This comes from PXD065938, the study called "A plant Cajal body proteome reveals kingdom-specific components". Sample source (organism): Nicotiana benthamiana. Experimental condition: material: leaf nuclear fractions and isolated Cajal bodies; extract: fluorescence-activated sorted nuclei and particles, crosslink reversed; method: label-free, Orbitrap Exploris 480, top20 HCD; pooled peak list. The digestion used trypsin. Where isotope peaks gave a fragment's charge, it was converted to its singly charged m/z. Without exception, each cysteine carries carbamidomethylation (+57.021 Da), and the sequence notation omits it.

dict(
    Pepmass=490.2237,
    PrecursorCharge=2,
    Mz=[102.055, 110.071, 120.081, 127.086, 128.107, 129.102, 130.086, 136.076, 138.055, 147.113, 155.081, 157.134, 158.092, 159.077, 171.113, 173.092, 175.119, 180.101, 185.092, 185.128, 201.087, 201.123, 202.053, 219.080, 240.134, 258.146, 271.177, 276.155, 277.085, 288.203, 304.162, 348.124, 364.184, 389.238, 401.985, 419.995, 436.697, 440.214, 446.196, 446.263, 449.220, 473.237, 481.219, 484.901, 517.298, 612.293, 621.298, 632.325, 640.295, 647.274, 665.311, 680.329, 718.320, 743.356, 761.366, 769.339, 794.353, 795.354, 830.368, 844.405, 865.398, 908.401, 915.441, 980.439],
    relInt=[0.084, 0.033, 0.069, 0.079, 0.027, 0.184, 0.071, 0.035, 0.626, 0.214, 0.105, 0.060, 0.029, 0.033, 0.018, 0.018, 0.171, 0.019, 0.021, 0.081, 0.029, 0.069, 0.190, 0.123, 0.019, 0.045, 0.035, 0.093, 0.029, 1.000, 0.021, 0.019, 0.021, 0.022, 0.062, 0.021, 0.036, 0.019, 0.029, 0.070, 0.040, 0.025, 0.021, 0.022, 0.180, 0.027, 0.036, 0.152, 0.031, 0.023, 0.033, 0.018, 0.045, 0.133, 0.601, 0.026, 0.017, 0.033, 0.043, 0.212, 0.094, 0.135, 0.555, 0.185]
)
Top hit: AM(ox)EDAGLEK
Posterior probability: 0.99
Molecular formula: C39H66N10O17S
Monoisotopic mass: 978.4328 Da
Precursor mass error: +0.0 ppm
Stretches of unproven order: none
Identified fragments: 102.055: immonium E; 129.102: y1-H2O; 130.086: y1-NH3; 147.113: y1; 155.081: b2-CH4SO; 219.080: b2; 258.146: y2-H2O; 276.155: y2; 348.124: b3; 389.238: y3; 446.196: y8-NH3++; 446.263: y4; 481.219: prec-H2O++; 517.298: y5; 632.325: y6; 640.295: b7-CH4SO; 743.356: y7-H2O; 761.366: y7; 769.339: b8-CH4SO; 844.405: y8-CH4SO; 908.401: y8